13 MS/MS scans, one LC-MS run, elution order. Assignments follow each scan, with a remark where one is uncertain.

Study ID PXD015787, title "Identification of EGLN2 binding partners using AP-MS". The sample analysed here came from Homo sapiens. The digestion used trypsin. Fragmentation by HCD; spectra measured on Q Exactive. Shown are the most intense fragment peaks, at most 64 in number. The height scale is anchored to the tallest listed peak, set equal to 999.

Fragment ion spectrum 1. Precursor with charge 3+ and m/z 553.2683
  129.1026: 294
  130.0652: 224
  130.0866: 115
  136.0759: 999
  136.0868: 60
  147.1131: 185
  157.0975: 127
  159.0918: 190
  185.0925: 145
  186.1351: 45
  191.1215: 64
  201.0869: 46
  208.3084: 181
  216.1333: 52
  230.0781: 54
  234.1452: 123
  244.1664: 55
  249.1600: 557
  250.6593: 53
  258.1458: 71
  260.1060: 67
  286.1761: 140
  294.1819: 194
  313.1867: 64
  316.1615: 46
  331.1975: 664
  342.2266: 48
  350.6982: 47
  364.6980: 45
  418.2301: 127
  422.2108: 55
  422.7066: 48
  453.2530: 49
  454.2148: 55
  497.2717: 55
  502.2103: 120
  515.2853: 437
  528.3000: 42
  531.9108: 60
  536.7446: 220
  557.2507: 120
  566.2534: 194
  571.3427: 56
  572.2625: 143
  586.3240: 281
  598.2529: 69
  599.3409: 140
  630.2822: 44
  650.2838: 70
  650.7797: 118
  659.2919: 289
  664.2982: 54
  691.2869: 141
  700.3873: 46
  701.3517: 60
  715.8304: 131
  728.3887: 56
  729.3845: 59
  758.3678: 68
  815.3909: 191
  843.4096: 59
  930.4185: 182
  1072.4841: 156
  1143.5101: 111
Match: RK[Carbamidomethyl]WAEDGGDAPSPSK
Confidence: 40%
Close rivals: [Carbamidomethyl]-RKWAEDGGDAPSPSK - 35%; anything else - 25%
Annotation (first sequence): y1-H2O 129.1026, y1-NH3 130.0866, y1 147.1131, y3-H2O++ 157.0975, immonium W 159.0918, int. PS 185.0925, int. AE 201.0869, y2-H2O 216.1333, int. DGG 230.0781, y2 234.1452, y5++ 258.1458, y3-H2O 313.1867, y3 331.1975, b2 342.2266, b5++ 364.6980, y4 418.2301, b6++ 422.2108, y5-H2O 497.2717, y5 515.2853, b3 528.3000, b9++ 536.7446, b10++ 572.2625, y6 586.3240, b4 599.3409, y13-NH3++ 650.2838, b12++ 664.2982, a5 700.3873, y7 701.3517, b5 728.3887, y8 758.3678, y9 815.3909, b6 843.4096, y10 930.4185, b9 1072.4841, b10 1143.5101

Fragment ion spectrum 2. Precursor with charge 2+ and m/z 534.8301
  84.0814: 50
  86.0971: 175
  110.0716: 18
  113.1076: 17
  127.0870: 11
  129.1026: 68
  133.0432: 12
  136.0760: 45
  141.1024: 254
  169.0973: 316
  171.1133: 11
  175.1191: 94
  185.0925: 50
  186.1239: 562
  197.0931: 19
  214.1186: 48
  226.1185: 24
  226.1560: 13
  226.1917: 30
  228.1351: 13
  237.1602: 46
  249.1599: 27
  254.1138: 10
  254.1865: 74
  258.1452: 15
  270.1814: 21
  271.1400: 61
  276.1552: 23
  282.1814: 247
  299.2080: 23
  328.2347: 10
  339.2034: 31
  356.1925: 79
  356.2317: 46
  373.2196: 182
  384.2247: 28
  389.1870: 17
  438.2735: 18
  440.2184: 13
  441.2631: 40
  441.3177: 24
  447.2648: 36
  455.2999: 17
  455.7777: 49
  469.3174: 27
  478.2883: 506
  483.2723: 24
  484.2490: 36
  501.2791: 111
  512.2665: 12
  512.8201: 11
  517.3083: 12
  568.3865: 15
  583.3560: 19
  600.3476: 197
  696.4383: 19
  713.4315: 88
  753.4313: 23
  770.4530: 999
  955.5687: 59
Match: IK[Carbamidomethyl]GLVQPTR
Confidence: 75%
Close rivals: anything else - 25%
Annotation: immonium L/I 86.0971, int. GL 171.1133, y1 175.1191, int. QP 226.1185, b4-H2O++ 226.1560, int. VQ 228.1351, int. GLV 270.1814, b2-NH3 282.1814, b2 299.2080, a3 328.2347, b3-NH3 339.2034, y3-NH3 356.1925, b3 356.2317, y3 373.2196, int. LVQP 438.2735, a4 441.3177, int. K[Carbamidomethyl]GLV 455.2999, b4 469.3174, y8++ 478.2883, y4-H2O 483.2723, y4-NH3 484.2490, y4 501.2791, b5 568.3865, y5 600.3476, b6 696.4383, y6 713.4315, y7-NH3 753.4313, y7 770.4530, y8 955.5687

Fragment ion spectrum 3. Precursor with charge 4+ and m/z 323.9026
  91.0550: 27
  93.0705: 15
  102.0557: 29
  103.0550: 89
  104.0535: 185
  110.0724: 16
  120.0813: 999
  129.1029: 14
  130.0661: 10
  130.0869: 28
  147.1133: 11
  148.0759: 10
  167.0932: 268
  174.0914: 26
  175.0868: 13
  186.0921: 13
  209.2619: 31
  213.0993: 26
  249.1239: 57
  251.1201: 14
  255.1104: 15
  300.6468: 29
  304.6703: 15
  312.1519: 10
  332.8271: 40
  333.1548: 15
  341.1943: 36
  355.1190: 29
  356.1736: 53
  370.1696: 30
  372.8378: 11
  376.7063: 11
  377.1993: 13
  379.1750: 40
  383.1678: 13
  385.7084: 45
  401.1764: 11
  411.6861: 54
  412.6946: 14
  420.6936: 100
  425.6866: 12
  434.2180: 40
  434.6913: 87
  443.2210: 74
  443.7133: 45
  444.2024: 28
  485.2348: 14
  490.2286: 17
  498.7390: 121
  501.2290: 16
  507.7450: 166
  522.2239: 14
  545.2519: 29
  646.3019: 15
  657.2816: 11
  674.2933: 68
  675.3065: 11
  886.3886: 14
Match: MFEDRLC[Carbamidomethyl]H[Carbamidomethyl]K
Confidence: 90%
Close rivals: none
Matched intensity: 58%; Backbone bonds with an ion: 6 of 8; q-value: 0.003; Order not fixed by the main ion series: M1-F2, R5-L6
Annotation: immonium E 102.0557, immonium M 104.0535, immonium H 110.0724, immonium F 120.0813, y1-H2O 129.1029, y1-NH3 130.0869, y1 147.1133, y3++ 251.1201, y2 341.1943, int. C[Carbamidomethyl]H[Carbamidomethyl] 355.1190, y5-NH3++ 377.1993, int. EDR-H2O 383.1678, y5++ 385.7084, int. EDR 401.1764, y6-H2O++ 434.2180, y6++ 443.2210, y7-H2O++ 498.7390, y3 501.2290, y7++ 507.7450, int. DRLC[Carbamidomethyl] 545.2519

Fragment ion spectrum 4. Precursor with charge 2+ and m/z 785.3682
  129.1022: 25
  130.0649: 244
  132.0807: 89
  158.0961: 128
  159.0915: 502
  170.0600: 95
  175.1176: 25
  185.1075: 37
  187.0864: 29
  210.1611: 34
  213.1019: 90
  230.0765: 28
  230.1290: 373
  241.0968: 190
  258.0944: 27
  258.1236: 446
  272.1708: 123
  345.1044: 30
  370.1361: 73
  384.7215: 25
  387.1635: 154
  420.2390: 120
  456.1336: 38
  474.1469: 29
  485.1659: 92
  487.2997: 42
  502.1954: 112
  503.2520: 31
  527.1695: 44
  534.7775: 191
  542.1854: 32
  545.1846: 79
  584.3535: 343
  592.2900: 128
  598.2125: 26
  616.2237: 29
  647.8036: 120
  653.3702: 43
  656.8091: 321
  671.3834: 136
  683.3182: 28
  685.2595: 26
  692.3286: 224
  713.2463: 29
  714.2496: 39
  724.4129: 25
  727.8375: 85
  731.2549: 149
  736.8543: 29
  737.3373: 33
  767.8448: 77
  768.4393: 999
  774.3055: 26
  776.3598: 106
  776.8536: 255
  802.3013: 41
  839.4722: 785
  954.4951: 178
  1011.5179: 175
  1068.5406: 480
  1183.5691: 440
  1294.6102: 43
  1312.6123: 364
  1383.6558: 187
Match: WAEDGGDAPSPSKRP
Confidence: 99%
Close rivals: none
Matched intensity: 82%; Backbone bonds with an ion: 13 of 14; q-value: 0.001; Order not fixed by the main ion series: S12-K13
Annotation: immonium W 159.0915, int. DGG 230.0765, a2 230.1290, b2 258.1236, y2 272.1708, int. DGGD 345.1044, y7++ 384.7215, b3 387.1635, y8++ 420.2390, y4 487.2997, b4 502.1954, y11++ 534.7775, y5 584.3535, y12++ 592.2900, y13-H2O++ 647.8036, y6-H2O 653.3702, y13++ 656.8091, y6 671.3834, y14-H2O++ 683.3182, y14++ 692.3286, b7-H2O 713.2463, b14++ 727.8375, b7 731.2549, y7 768.4393, a8 774.3055, precursor-H2O++ 776.3598, precursor-NH3++ 776.8536, b8 802.3013, y8 839.4722, y9 954.4951, y10 1011.5179, y11 1068.5406, y12 1183.5691, y13-H2O 1294.6102, y13 1312.6123, y14 1383.6558

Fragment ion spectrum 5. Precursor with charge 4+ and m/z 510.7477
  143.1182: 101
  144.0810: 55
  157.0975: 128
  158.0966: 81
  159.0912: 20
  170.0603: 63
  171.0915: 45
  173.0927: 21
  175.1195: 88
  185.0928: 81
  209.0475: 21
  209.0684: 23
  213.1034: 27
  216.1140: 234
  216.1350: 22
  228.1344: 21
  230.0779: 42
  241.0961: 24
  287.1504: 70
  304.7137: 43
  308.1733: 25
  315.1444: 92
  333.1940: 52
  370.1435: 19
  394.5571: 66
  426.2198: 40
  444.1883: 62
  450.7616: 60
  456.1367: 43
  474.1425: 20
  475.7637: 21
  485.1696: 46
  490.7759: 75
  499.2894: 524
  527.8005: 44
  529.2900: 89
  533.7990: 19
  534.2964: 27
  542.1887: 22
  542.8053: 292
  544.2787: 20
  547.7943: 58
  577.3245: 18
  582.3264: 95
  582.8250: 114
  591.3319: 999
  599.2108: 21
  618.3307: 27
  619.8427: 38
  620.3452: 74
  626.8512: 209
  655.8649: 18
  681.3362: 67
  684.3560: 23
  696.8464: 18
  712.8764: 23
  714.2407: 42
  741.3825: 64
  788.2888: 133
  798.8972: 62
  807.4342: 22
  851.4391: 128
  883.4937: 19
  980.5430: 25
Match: [Carbamidomethyl]-WAEDGGDAPSPSKRPWAR
Confidence: 60%
Close rivals: WAE[Carbamidomethyl]DGGDAPSPSKRPWAR - 10%; anything else - 30%
Annotation (first sequence): int. PS-CO 157.0975, immonium W 159.0912, y1 175.1195, int. PS 185.0928, a1 216.1140, int. SK 216.1350, int. DGG 230.0779, a2 287.1504, b2 315.1444, y8+++ 333.1940, y10+++ 394.5571, b3 444.1883, y7++ 450.7616, y8-NH3++ 490.7759, y8++ 499.2894, y4 529.2900, y9-H2O++ 533.7990, y9-NH3++ 534.2964, y9++ 542.8053, y10-H2O++ 582.3264, y10-NH3++ 582.8250, y10++ 591.3319, y11-NH3++ 618.3307, y11++ 626.8512, y12++ 684.3560, y13++ 712.8764, y14++ 741.3825, b7 788.2888, y15++ 798.8972, y7-NH3 883.4937, y8-NH3 980.5430

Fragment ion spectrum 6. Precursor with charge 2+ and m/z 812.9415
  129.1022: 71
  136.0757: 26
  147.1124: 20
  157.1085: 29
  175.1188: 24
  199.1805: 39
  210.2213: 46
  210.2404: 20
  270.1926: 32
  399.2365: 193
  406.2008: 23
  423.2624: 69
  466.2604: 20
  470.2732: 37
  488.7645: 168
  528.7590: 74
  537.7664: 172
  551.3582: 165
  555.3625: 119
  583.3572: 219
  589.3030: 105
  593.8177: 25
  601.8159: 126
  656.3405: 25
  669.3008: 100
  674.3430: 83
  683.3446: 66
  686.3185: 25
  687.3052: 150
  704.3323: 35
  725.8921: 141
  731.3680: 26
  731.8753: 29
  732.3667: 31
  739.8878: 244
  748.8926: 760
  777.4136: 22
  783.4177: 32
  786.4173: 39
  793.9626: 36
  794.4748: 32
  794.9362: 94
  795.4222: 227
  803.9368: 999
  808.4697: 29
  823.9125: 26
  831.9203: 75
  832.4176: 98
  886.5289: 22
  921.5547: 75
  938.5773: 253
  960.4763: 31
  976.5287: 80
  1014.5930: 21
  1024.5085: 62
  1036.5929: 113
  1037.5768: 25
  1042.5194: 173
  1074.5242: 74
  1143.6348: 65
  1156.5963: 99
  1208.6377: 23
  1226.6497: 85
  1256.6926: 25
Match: RIEAIPQIDKYLK, carrying a calcium ion in place of two protons (+37.947 Da) at an undetermined site
Confidence: 90%
Close rivals: none
Annotation: y1-H2O 129.1022, immonium Y 136.0757, y1 147.1124, b2 270.1926, b3 399.2365, y3 423.2624, b4 470.2732, b9-H2O++ 528.7590, b9++ 537.7664, y4 551.3582, a5 555.3625, b5 583.3572, b10++ 601.8159, b11-H2O++ 674.3430, b11++ 683.3446, y5-H2O 686.3185, y5-NH3 687.3052, y5 704.3323, y12-H2O++ 725.8921, b12-NH3++ 731.3680, b12-NH3++ isotope 731.8753, b12++ 739.8878, precursor-H2O++ 803.9368, b7 808.4697, b8 921.5547, y8-H2O 1024.5085, y8 1042.5194, b9 1074.5242, y10-H2O 1208.6377, y10 1226.6497

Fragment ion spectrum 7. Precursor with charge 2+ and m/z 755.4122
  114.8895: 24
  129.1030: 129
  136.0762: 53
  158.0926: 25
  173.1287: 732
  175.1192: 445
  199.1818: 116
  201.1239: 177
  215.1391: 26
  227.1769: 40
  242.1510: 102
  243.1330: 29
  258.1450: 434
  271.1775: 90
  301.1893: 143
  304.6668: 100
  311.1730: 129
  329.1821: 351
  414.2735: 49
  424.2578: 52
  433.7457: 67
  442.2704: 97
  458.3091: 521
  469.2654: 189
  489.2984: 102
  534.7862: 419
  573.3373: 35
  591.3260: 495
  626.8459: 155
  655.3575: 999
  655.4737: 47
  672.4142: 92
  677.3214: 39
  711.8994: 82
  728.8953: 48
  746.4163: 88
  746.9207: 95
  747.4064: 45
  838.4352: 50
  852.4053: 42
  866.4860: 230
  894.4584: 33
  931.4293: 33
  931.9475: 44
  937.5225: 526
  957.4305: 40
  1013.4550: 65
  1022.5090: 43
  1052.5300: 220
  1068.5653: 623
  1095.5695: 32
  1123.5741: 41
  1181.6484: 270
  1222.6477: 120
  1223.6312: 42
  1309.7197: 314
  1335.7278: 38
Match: SIGALMAH[Carbamidomethyl]VDAVIR
Confidence: 75%
Close rivals: anything else - 25%
Annotation: y1-NH3 158.0926, a2 173.1287, y1 175.1192, b2 201.1239, int. IGA 242.1510, b3 258.1450, y2-NH3 271.1775, a4 301.1893, b4-H2O 311.1730, b4 329.1821, a5 414.2735, b5-H2O 424.2578, y7++ 433.7457, b5 442.2704, y4 458.3091, y8++ 469.2654, y9++ 534.7862, y5 573.3373, y10++ 591.3260, y11++ 626.8459, y12++ 655.3575, y13++ 711.8994, precursor-H2O++ 746.4163, precursor-H2O++ isotope 746.9207, y7 866.4860, y8 937.5225, b10 1052.5300, y9 1068.5653, y10 1181.6484

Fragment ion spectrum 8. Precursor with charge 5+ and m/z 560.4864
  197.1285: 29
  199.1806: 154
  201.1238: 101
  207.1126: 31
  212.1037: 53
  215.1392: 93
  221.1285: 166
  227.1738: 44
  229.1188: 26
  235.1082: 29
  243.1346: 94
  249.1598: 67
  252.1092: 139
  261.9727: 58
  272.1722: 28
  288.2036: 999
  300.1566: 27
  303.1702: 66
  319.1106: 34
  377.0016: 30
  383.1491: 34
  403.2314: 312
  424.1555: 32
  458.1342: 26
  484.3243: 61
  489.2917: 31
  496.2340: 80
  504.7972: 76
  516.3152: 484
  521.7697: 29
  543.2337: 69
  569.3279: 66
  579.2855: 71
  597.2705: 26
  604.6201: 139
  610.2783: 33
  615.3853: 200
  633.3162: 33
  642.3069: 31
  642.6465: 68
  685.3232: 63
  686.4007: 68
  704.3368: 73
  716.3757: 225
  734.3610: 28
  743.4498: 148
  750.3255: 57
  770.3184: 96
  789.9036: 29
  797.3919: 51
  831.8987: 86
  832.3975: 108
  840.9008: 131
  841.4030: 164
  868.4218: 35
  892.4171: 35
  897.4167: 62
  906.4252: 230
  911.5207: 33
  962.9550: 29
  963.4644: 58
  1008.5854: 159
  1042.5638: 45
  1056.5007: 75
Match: HNMLGGC[Carbamidomethyl]PKERAEISMLEGAVLDIR with an M+2 precursor
Confidence: 99%
Close rivals: none
Matched intensity: 66%; Backbone bonds with an ion: 15 of 24; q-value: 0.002; Order not fixed by the main ion series: H1-N2, P8-I14, I24-R25
Annotation: int. IS 201.1238, int. EI-CO 215.1392, int. LD 229.1188, int. EI 243.1346, b2 252.1092, y2 288.2036, int. LEG 300.1566, b3 383.1491, y3 403.2314, b4 496.2340, y4 516.3152, b16+++ 604.6201, b6 610.2783, y5 615.3853, b17+++ 642.3069, b17+++ isotope 642.6465, b18+++ 685.3232, b19+++ 704.3368, y7 743.4498, b7 770.3184, b14++ 797.3919, b15-H2O++ 831.8987, b15-NH3++ 832.3975, b15++ 840.9008, b15++ isotope 841.4030, b16-H2O++ 897.4167, b16++ 906.4252, b17++ 962.9550, b17++ isotope 963.4644

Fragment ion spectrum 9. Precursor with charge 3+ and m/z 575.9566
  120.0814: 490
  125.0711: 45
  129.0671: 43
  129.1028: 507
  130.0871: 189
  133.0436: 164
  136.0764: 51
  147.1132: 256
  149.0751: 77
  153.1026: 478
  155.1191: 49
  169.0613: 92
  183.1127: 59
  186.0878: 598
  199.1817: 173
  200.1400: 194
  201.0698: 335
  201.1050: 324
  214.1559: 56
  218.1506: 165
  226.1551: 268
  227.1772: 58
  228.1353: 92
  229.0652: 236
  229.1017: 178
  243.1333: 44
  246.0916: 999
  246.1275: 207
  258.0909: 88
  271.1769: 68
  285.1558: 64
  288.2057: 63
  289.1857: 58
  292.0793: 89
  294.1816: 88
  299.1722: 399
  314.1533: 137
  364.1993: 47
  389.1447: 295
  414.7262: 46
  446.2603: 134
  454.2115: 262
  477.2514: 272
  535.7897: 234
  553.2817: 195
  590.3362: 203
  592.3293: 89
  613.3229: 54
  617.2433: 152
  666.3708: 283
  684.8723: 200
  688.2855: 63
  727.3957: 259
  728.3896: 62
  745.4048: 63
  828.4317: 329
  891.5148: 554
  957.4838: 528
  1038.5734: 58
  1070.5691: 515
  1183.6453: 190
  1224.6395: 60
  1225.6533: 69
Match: PMC[Carbamidomethyl]LDAFPKLVC[Carbamidomethyl]FK
Confidence: 99%
Close rivals: none
Matched intensity: 32%; Backbone bonds with an ion: 10 of 13; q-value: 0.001; Order not fixed by the main ion series: P1-M2, C3-L4, P8-K9
Annotation: immonium F 120.0814, y1-H2O 129.1028, y1-NH3 130.0871, immonium C(cam) 133.0436, y1 147.1132, a2 201.1050, b2 229.1017, y2 294.1816, y7++ 446.2603, y3 454.2115, y4 553.2817, b5 617.2433, y5 666.3708, b6 688.2855, int. PKLVC[Carbamidomethyl]F 745.4048, y7 891.5148, y8 1038.5734, y10 1224.6395, y10 isotope 1225.6533

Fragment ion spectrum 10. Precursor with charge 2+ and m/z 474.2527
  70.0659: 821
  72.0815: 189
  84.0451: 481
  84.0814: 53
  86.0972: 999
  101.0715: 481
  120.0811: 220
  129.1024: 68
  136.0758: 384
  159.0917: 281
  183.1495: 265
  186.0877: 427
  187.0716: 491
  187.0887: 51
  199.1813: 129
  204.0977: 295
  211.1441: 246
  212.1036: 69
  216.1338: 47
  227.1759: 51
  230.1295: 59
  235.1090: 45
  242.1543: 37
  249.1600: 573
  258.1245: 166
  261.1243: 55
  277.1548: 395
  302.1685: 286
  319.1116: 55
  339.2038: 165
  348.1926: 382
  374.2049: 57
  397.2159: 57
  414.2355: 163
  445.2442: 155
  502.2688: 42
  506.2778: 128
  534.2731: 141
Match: YIAWPLQG
Confidence: 95%
Close rivals: none
Matched intensity: 82%; Backbone bonds with an ion: 4 of 7; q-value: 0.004; Order not fixed by the main ion series: Y1-I2, P5-L6, Q7-G8
Annotation: immonium P 70.0659, immonium Q-NH3 84.0451, immonium L/I 86.0972, immonium Q 101.0715, immonium Y 136.0758, immonium W 159.0917, int. PL-CO 183.1495, y2-H2O 186.0877, y2-NH3 187.0716, y2-H2O isotope 187.0887, y2 204.0977, int. PL 211.1441, int. AW-CO 230.1295, a2 249.1600, int. AW 258.1245, b2 277.1548, int. PLQ 339.2038, b3 348.1926, y4 414.2355, a4 506.2778, b4 534.2731

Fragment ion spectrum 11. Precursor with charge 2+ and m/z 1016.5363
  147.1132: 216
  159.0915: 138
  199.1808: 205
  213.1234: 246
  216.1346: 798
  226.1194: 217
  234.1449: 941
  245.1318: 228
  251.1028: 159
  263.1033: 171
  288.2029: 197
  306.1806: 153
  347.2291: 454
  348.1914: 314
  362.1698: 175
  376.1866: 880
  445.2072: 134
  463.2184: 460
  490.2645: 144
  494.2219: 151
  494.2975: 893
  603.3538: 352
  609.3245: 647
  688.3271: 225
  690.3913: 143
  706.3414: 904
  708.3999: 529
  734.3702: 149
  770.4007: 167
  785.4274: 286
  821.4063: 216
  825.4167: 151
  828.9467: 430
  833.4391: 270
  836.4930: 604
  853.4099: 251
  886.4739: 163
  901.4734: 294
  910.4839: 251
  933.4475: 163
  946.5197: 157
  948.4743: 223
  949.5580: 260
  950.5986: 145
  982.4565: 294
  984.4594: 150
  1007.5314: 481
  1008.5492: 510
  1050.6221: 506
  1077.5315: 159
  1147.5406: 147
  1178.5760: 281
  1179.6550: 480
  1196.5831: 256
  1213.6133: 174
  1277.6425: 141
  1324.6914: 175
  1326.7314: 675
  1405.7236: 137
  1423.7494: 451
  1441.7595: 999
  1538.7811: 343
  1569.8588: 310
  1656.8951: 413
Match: [Formyl]-IAYSKDFETLKVDFLSK
Confidence: 90%
Close rivals: none
Matched intensity: 77%; Backbone bonds with an ion: 14 of 16; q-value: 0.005; Order not fixed by the main ion series: I1-A2, T9-L10
Annotation: y1 147.1132, b2 213.1234, y2-H2O 216.1346, y2 234.1449, int. YS 251.1028, int. DF 263.1033, y3 347.2291, a3 348.1914, int. VDF 362.1698, b3 376.1866, b4-H2O 445.2072, b4 463.2184, int. KVDF 490.2645, int. YSKD 494.2219, y4 494.2975, y5 609.3245, b6-H2O 688.3271, b6 706.3414, y6 708.3999, y13++ 785.4274, a7 825.4167, y14++ 828.9467, y7 836.4930, b7 853.4099, y15-H2O++ 901.4734, y15++ 910.4839, b8 982.4565, precursor-H2O++ 1007.5314, y9 1050.6221, b10-H2O 1178.5760, y10 1179.6550, b10 1196.5831, b11 1324.6914, y11 1326.7314, b12 1423.7494, y12 1441.7595, b13 1538.7811, y13 1569.8588, y14 1656.8951

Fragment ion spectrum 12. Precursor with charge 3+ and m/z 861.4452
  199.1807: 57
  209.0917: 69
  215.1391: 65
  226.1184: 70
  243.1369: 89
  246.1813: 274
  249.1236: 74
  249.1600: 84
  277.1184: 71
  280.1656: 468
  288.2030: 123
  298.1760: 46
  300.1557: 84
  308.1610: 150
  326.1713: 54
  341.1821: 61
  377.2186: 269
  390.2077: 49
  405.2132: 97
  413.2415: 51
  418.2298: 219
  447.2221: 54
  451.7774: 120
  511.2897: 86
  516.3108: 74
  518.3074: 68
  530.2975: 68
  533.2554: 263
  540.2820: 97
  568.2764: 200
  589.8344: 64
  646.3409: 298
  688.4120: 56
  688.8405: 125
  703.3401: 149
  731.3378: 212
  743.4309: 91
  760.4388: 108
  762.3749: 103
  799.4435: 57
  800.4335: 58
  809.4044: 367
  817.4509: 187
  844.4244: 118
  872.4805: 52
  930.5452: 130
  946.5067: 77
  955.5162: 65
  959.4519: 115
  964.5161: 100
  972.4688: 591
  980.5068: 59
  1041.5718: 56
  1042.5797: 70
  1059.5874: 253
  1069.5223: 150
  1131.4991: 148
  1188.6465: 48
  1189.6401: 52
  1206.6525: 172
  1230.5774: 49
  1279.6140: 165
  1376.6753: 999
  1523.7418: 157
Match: NKKFELGLEFPN[Ammonia-loss]LPYYIDGDVK
Confidence: 70%
Close rivals: anything else - 30%
Annotation: b2-NH3 226.1184, y2 246.1813, int. FE-CO 249.1236, int. FE 277.1184, int. ELG 300.1557, int. PN[Ammonia-loss]L 308.1610, int. KFE 405.2132, int. ELGL 413.2415, y4 418.2298, int. FELG 447.2221, b4 518.3074, b9++ 530.2975, y5 533.2554, int. PN[Ammonia-loss]LPY 568.2764, y6 646.3409, y12++ 688.8405, int. PN[Ammonia-loss]LPYY 731.3378, b6 760.4388, y13++ 762.3749, b7-H2O 799.4435, b7-NH3 800.4335, y7 809.4044, b7 817.4509, b8 930.5452, y8 972.4688, b9-H2O 1041.5718, b9-H2O isotope 1042.5797, b9 1059.5874, y9 1069.5223, b10-H2O 1188.6465, b10-H2O isotope 1189.6401, b10 1206.6525, y11 1279.6140, y12 1376.6753, y13 1523.7418

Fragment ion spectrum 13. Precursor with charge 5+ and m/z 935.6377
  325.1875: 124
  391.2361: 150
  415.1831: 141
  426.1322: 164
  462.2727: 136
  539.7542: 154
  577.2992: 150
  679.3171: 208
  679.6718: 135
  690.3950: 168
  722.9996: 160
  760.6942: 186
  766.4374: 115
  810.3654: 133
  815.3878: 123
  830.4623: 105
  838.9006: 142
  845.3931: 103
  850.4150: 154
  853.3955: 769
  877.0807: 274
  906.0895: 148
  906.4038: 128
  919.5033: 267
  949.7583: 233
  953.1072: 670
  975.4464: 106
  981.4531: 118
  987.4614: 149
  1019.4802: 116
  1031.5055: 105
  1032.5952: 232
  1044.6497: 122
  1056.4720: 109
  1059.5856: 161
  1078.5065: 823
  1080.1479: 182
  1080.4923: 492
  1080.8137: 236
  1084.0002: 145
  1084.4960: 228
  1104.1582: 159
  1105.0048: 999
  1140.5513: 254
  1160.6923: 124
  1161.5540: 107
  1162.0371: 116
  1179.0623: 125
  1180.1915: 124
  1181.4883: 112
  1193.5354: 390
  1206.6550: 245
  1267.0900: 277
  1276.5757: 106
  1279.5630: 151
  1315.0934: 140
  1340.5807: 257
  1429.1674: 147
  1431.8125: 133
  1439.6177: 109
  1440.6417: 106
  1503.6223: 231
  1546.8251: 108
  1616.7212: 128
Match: LC[Carbamidomethyl]HKTYLNGDHVTHPDFMLYDALDVVLYM[Oxidation]DPMC[Carbamidomethyl]LDAFPK with an M+3 precursor
Confidence: 85%
Close rivals: anything else - 15%
Matched intensity: 52%; Backbone bonds with an ion: 18 of 38; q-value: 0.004; Order not fixed by the main ion series: L1-H14, P15-F17, Y20-D21, L23-D24, F37-K39
Annotation: y3 391.2361, int. DALD 415.1831, int. YM[Oxidation]D 426.1322, y4 462.2727, y9++ 539.7542, y5 577.2992, b17+++ 679.3171, y6 690.3950, b18+++ 722.9996, b19+++ 760.6942, b14++ 838.9006, y7 850.4150, b21+++ 853.3955, b22+++ 877.0807, b24+++ 953.1072, y8 981.4531, y9 1078.5065, b18++ 1084.0002, b18++ isotope 1084.4960, b19++ 1140.5513, y10 1193.5354, y11-CH4SO 1276.5757, b21++ 1279.5630, b22++ 1315.0934, y11 1340.5807, b24++ 1429.1674, y24-H2O++ 1440.6417, y12 1503.6223, y13 1616.7212